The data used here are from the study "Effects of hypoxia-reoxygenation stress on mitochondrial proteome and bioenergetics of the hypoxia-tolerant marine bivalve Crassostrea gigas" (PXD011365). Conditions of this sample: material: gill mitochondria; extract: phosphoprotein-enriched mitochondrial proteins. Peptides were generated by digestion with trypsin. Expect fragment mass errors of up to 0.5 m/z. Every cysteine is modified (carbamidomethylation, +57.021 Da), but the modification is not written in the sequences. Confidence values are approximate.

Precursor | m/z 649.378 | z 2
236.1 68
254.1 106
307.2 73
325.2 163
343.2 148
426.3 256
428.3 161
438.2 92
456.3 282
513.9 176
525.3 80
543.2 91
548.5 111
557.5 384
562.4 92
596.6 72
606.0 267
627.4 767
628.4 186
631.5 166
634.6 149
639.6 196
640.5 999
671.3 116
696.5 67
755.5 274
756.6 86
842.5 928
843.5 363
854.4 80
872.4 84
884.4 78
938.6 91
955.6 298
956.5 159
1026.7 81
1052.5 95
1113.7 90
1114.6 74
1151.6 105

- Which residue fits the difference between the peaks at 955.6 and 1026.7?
  It works out to 71.1, which fits alanine (A) (residue mass 71.0).

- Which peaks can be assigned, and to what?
  627.4 -> y6; 755.5 -> y7; 842.5 -> y8; 955.6 -> y9; 1026.7 -> y10; 513.9 -> y10^2; 1113.7 -> y11; 557.5 -> y11^2; 606.0 -> y12^2; 456.3 -> b5; 543.2 -> b6; 671.3 -> b7; 1052.5 -> b11; 1151.6 -> b12; 254.1 -> b3-H2O; 325.2 -> b4-H2O; 438.2 -> b5-H2O; 525.3 -> b6-H2O; 428.3 -> a5; 343.2 -> b4 or y3-NH3; 938.6 -> b10 or y9-NH3; 640.5 -> precursor-H2O^2; 628.4 -> y6+i; 756.6 -> y7+i; 843.5 -> y8+i; 956.5 -> y9+i; 1114.6 -> y11+i

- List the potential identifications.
  SPSAISKPVANVK (confident, 99%)

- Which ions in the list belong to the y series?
  y6, y7, y8, y9, y10, y11 and y12.

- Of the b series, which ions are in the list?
  b5, b6, b7, b11 and b12.

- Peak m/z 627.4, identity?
  Assignment for m/z 627.4: y6, i.e. the last 6 residues (PVANVK), charge 1+.

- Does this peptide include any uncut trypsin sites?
  No missed cleavages.